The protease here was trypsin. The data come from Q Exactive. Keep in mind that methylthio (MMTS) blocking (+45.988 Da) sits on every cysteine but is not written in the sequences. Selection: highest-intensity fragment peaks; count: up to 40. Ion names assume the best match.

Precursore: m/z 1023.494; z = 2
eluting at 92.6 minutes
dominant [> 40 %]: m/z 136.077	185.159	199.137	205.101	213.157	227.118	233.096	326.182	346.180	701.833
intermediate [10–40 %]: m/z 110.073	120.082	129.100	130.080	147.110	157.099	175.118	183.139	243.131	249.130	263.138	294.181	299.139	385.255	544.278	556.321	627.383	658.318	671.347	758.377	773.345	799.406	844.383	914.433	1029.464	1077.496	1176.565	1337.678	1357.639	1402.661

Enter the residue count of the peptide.
It contains 19 residues.

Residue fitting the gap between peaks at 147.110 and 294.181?
The distance between the peaks is 147.071, which fits the residue mass of phenylalanine (F), 147.068.

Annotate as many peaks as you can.
120.082: imm F
136.077: imm Y
147.110: y1
205.101: a2
233.096: b2
294.181: y2
346.180: b3
544.278: y4
658.318: y5
671.347: b6-H2O
773.345: y6
844.383: y7
1029.464: y9
1357.639: y13

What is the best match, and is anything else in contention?
TMLLETGGTIGQADNSYFK
Estimated confidence: 99%
Also possible: -

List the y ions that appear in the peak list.
y1, y2, y4, y5, y6, y7, y9 and y13.

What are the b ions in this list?
b2 and b3.

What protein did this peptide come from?
Aspartic protease inhibitor 3 (P58518), residues 92 to 110; it is shared, with other genes numbering 5.

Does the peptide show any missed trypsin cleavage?
No, none.